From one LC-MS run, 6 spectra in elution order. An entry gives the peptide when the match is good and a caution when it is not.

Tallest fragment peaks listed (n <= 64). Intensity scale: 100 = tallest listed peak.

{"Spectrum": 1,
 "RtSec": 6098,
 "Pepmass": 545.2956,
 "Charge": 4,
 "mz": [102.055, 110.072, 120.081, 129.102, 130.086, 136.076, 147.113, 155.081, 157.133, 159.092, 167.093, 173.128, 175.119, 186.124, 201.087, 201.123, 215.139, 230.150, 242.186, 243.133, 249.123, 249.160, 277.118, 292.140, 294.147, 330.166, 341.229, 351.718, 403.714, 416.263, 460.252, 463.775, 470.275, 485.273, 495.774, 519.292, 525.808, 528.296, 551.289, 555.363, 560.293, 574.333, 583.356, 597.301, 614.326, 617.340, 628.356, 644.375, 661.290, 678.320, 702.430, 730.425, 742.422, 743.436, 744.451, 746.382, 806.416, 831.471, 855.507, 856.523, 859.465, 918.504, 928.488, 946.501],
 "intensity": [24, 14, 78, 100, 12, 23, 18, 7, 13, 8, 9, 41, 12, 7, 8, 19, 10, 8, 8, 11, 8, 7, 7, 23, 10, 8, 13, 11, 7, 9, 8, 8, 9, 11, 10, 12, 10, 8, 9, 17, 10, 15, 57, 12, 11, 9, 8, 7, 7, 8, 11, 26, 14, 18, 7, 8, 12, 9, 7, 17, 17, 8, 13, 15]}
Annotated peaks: 147.113 is y1 +K, 294.147 is y2 +M(+15.99), 678.320 is y5 +QQQ, 806.416 is y6 +K, 403.714 is y6^2, 460.252 is y7^2 +L, 495.774 is y8^2 +A, 560.293 is y9^2 +E, 341.229 is b3 +LAR, 583.356 is b5 +LE, 730.425 is b6 +F, 859.465 is b7 +E, 946.501 is b8 +S, 129.102 is y1-H2O, 130.086 is y1-NH3, 230.150 is y2-CH4SO, 277.118 is y2-NH3, 614.326 is y5-CH4SO, 661.290 is y5-NH3, 742.422 is y6-CH4SO, 855.507 is y7-CH4SO, 463.775 is y8-CH4SO^2, 528.296 is y9-CH4SO^2, 551.289 is y9-H2O^2, 928.488 is b8-H2O, 157.133 is a2, 555.363 is a5, 702.430 is a6, 831.471 is a7, 918.504 is a8, 330.166 is internal ESL, 470.275 is internal ARLE, 102.055 is E immonium, 120.081 is F immonium
Rank 1: LARLEFESLEALKQQQM(+15.99)K
Assignment confidence: very strong, 99%
Precursor mass error: +0.9 ppm
Source protein: Anoctamin-10 (ANO10, Q9NW15)
Neutral mass: 2177.153 Da

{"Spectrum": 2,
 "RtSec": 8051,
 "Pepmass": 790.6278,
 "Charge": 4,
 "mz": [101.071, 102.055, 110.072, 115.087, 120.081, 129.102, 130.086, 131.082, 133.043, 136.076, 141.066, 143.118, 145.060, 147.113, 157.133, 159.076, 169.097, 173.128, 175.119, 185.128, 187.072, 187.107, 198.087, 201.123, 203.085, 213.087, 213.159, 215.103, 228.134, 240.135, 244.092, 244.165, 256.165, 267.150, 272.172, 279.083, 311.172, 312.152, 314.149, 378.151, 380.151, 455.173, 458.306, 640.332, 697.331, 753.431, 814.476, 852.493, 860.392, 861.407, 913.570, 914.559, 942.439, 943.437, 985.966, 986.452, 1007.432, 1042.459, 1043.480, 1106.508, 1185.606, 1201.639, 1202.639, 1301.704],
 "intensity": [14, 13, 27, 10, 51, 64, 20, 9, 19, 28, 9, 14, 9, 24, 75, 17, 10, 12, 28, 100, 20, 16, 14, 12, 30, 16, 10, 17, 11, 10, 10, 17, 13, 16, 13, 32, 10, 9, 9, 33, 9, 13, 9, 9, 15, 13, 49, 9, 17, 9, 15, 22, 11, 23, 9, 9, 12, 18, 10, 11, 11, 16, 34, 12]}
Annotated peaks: 147.113 is y1 +K, 697.331 is y6, 860.392 is y7 +Y, 1007.432 is y8 +M(+15.99), 1106.508 is y9 +V, 185.128 is b2 +LA, 256.165 is b3 +A, 129.102 is y1-H2O, 130.086 is y1-NH3, 943.437 is y8-CH4SO, 157.133 is a2, 228.134 is internal GGL, 244.092 is internal GEG, 101.071 is Q immonium, 102.055 is E immonium, 110.072 is H immonium, 120.081 is F immonium, 133.043 is C(cam) immonium, 136.076 is Y immonium
Rank 1: LAASGEGGLQELSGHFENQKVM(+15.99)YGFC(+57.02)SVK
Assignment confidence: strong, 90%
Precursor mass error: +0.6 ppm
Source protein: Drebrin (DBN1, Q16643)
Neutral mass: 3158.482 Da

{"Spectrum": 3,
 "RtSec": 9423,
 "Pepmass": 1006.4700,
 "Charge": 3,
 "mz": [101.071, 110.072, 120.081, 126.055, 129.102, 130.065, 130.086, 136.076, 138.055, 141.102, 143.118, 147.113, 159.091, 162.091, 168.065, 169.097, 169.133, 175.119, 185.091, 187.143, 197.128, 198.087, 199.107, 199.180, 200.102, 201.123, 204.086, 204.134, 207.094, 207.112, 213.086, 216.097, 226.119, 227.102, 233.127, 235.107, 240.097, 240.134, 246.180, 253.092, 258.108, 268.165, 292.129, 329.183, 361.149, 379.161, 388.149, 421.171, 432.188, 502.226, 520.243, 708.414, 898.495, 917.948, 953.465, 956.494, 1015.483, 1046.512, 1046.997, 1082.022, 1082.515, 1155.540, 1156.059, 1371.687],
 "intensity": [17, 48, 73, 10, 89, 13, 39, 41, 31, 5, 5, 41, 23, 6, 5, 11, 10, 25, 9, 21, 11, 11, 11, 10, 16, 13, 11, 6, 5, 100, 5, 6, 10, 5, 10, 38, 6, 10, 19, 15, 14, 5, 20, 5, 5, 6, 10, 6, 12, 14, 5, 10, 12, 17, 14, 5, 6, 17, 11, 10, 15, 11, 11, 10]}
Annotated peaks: 147.113 is y1 +K, 246.180 is y2 +V, 917.948 is y16^2, 953.465 is y17^2 +A, 1046.512 is y18^2 +W, 1082.022 is y19^2 +A, 235.107 is b2 +SF, 292.129 is b3 +G, 379.161 is b4 +S, 129.102 is y1-H2O, 130.086 is y1-NH3, 361.149 is b4-H2O, 432.188 is b5-H2O, 207.112 is a2, 198.087 is internal GSA-H2O, 201.123 is internal SI, 216.097 is internal GSA, 253.092 is internal HD, 110.072 is H immonium, 120.081 is F immonium, 136.076 is Y immonium, 159.091 is W immonium, 1082.515 is y19^2+i
Rank 1: SFGSAQ(+0.98)EFAWAHDSSEYAIRESNSIVK
Assignment confidence: moderate, 70%
Next best: SFGSAQEFAWAHDSSEYAIRESNSIVK as its M+1 isotope - very weak, 20%
Source protein: Coatomer subunit beta' (COPB2, P35606)
Neutral mass: 3016.388 Da

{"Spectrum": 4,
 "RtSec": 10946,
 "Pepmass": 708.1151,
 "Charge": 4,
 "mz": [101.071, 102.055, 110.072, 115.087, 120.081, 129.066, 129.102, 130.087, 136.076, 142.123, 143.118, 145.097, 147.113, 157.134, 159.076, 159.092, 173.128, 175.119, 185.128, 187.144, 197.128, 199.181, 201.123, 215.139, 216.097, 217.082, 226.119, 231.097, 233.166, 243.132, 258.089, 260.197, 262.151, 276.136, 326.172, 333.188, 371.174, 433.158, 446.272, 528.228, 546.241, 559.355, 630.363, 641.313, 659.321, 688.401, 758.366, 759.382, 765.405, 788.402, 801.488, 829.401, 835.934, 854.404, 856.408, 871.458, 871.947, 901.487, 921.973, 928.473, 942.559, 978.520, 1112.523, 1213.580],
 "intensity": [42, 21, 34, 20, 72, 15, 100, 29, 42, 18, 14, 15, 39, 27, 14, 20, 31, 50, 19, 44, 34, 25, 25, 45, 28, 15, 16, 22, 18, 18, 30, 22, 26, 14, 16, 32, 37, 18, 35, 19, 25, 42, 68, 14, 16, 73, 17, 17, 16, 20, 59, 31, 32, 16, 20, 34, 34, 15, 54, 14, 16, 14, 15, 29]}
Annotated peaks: 147.113 is y1 +K, 260.197 is y2 +L, 187.144 is y3^2 +L, 630.363 is y5 +PC(+57.02), 835.934 is y15^2, 921.973 is y17^2 +TA, 978.520 is y18^2 +L, 215.139 is b2 +IT, 546.241 is b5 +ESD, 659.321 is b6 +L, 129.102 is y1-H2O, 130.087 is y1-NH3, 197.128 is b2-H2O, 326.172 is b3-H2O, 528.228 is b5-H2O, 641.313 is b6-H2O, 856.408 is b8-H2O, 371.174 is internal PC(+57.02)L, 433.158 is internal TESD, 101.071 is Q immonium, 102.055 is E immonium
Rank 1: ITESDLSQLTASIRAPSGNEEPC(+57.02)LLK
Assignment confidence: strong, 90%
Precursor mass error: +3.1 ppm
Source protein: Filamin-C (FLNC, Q14315)
Neutral mass: 2828.431 Da

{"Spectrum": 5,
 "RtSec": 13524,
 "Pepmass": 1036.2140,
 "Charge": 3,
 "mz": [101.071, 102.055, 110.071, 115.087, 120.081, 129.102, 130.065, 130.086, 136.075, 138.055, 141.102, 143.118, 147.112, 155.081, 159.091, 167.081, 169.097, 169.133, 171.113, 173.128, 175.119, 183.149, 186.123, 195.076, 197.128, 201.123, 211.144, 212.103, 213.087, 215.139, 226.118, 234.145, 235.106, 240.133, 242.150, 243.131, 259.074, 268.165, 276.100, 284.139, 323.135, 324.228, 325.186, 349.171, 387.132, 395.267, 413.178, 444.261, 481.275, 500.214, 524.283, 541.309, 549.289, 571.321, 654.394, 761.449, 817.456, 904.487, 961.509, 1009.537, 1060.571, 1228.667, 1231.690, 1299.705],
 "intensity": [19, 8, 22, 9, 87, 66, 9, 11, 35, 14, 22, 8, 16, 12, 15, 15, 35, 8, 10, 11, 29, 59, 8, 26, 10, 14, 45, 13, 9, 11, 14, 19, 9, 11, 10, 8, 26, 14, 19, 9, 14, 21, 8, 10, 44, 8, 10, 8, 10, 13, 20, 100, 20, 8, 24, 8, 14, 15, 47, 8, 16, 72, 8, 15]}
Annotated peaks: 175.119 is y1 +R, 444.261 is y4 +PTA, 541.309 is y5 +P, 654.394 is y6 +L, 817.456 is y7 +Y, 904.487 is y8 +S, 961.509 is y9 +G, 1060.571 is y10 +V, 1228.667 is y12 +PA, 1299.705 is y13 +A, 524.283 is y5-NH3, 211.144 is b2-NH3, 141.102 is internal AP-CO, 143.118 is internal AV-CO, 169.097 is internal AP, 171.113 is internal AV, 235.106 is internal SF, 240.133 is internal APA, 268.165 is internal PAV, 284.139 is internal PW, 324.228 is internal PIL, 325.186 is internal PAVG, 395.267 is internal PILA, 413.178 is internal PWE, 500.214 is internal SPWE, 102.055 is E immonium, 120.081 is F immonium, 136.075 is Y immonium, 159.091 is W immonium
Rank 1: KVSPWETSTSSFFPILAPAVGSYLPPTAR
Assignment confidence: strong, 90%
Precursor mass error: +0.9 ppm
Source protein: Protein mono-ADP-ribosyltransferase PARP4 (PARP4, Q9UKK3)
Neutral mass: 3105.620 Da

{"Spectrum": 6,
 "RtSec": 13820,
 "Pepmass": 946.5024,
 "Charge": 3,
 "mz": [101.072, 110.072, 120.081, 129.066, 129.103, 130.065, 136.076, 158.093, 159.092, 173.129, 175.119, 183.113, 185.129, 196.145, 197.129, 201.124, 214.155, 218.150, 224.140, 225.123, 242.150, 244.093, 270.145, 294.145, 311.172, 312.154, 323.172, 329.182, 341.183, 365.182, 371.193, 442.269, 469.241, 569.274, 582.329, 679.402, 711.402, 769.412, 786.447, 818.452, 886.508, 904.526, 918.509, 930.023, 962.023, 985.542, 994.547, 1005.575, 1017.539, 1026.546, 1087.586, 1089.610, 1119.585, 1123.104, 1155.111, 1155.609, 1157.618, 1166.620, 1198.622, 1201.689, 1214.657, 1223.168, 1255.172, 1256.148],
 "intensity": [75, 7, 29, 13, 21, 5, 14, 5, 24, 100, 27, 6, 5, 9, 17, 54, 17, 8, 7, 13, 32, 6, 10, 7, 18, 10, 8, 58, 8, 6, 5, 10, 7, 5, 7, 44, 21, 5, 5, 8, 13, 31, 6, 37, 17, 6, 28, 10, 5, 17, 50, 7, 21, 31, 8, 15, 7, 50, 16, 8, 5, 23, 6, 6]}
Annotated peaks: 175.119 is y1 +R, 904.526 is y8, 1005.575 is y9 +T, 711.402 is y12^2 +RLM(+15.99), 818.452 is y14^2 +VD, 918.509 is y16^2 +SI, 962.023 is y17^2 +S, 1026.546 is y18^2 +E, 1119.585 is y19^2 +W, 1155.111 is y20^2 +A, 1198.622 is y21^2 +S, 1255.172 is y22^2 +L, 201.124 is b2 +SL, 329.182 is b3 +Q, 442.269 is b4 +L, 158.093 is y1-NH3, 886.508 is y8-H2O, 1201.689 is y11-CH4SO, 679.402 is y12-CH4SO^2, 786.447 is y14-CH4SO^2, 930.023 is y17-CH4SO^2, 994.547 is y18-CH4SO^2, 1017.539 is y18-H2O^2, 1087.586 is y19-CH4SO^2, 1123.104 is y20-CH4SO^2, 1166.620 is y21-CH4SO^2, 1223.168 is y22-CH4SO^2, 183.113 is b2-H2O, 311.172 is b3-H2O, 312.154 is b3-NH3, 582.329 is b6-H2O, 173.129 is a2, 185.129 is internal LA, 214.155 is internal LQ-CO, 242.150 is internal LQ, 101.072 is Q immonium, 120.081 is F immonium, 159.092 is W immonium, 1155.609 is y20^2+i
Rank 1: SLQLSAWESSIVDRLM(+15.99)TPTLSFLAR
Assignment confidence: very strong, 99%
Precursor mass error: +2.1 ppm
Source protein: MAP7 domain-containing protein 1 (MAP7D1, Q3KQU3)
Neutral mass: 2836.485 Da

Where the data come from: Sampled organism(s): Homo sapiens. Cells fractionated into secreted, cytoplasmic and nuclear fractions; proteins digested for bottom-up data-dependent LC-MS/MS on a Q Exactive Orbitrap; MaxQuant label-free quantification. Sample conditions: material: primary fibroblasts; treatment: untreated control; extract: cytoplasmic fraction; method: LC-MS/MS data-dependent, Q Exactive, label-free. Enzymatic digestion was performed using trypsin. Fragmentation was done with HCD.